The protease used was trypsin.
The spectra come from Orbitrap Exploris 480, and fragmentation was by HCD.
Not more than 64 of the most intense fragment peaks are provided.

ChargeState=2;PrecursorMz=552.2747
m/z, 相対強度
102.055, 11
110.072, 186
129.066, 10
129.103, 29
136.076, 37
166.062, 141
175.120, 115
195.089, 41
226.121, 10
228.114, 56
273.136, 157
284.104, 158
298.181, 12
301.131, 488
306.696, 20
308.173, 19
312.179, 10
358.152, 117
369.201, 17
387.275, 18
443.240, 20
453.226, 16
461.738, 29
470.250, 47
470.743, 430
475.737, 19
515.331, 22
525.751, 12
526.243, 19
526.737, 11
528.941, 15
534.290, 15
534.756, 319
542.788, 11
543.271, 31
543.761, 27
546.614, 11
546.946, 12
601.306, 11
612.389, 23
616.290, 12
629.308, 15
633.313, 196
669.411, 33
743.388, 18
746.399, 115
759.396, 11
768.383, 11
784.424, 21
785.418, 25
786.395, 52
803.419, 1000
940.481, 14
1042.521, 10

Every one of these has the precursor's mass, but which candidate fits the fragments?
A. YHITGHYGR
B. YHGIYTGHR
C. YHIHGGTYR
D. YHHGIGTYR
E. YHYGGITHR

The answer is YHGIYTGHR, option B.

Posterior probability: 0.99
Peaks accounted for: imm. H = 110.072 | imm. Y = 136.076 | y1 = 175.120 | int(HG) = 195.089 | a2 = 273.136 | b2 = 301.131 | int(HGI) = 308.173 | y2 = 312.179 | b3 = 358.152 | y3 = 369.201 | b4-H2O = 453.226 | y8-H2O++ = 461.738 | y4 = 470.250 | y8++ = 470.743 | precursor-H2O++ = 543.271 | precursor-NH3++ = 543.761 | b5-H2O = 616.290 | y5 = 633.313 | y6 = 746.399 | y7-NH3 = 786.395 | y7 = 803.419 | y8 = 940.481
Probably co-isolated: AGDNKKEEDGPQIVR/3 at m/z 552.62, with b2 = 129.066 | y3 = 387.275 | y4 = 515.331 | y5 = 612.389 | y6 = 669.411 | y9 = 1042.521